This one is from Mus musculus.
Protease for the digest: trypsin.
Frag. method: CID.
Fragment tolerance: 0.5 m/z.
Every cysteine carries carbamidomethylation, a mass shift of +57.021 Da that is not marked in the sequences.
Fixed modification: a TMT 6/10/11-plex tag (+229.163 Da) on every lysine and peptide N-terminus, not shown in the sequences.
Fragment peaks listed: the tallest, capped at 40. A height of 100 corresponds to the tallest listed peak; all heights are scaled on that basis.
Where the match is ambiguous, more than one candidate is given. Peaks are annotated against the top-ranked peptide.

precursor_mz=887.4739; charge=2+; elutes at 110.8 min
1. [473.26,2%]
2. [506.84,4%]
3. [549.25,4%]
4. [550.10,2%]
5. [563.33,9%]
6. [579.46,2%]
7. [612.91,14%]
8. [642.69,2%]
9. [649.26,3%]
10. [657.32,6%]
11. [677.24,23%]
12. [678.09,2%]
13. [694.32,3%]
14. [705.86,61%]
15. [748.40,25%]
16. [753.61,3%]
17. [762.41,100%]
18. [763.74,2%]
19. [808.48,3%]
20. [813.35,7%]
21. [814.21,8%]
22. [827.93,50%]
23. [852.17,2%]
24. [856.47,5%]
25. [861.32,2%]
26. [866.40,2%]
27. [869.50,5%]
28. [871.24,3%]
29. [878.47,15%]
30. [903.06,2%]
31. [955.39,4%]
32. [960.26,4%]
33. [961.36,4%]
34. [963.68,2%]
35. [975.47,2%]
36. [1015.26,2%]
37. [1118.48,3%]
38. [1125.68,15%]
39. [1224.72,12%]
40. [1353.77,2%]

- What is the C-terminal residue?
  T, threonine.

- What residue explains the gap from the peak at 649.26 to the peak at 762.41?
  Here the gap is 113.15, a match for leucine or isoleucine (L/I) with its residue mass of 113.08.

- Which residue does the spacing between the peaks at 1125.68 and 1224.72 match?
  It works out to 99.04, which fits valine (V) (residue mass 99.07).

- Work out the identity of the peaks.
  - 649.26: y_6
- 762.41: y_7
- 579.46: b_3
- 694.32: b_4
- 808.48: b_5
- 955.39: b_6
- 506.84: b_7^2
- 1125.68: b_8
- 563.33: b_8^2
- 1224.72: b_9
- 612.91: b_9^2
- 1353.77: b_10
- 677.24: b_10^2
- 705.86: b_11^2
- 827.93: b_13^2
- 878.47: parent-18^2

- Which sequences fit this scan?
  * VIHDNFGIVEGLMT (almost certain)

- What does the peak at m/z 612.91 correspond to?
  m/z 612.91: b_9^2, the first 9 residues (VIHDNFGIV), charge 2+.

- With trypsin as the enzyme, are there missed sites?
  Missed cleavages: none.

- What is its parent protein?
  Glyceraldehyde-3-phosphate dehydrogenase (Gapdh, P16858), residues 161 to 174; number of other genes with the same peptide: 4.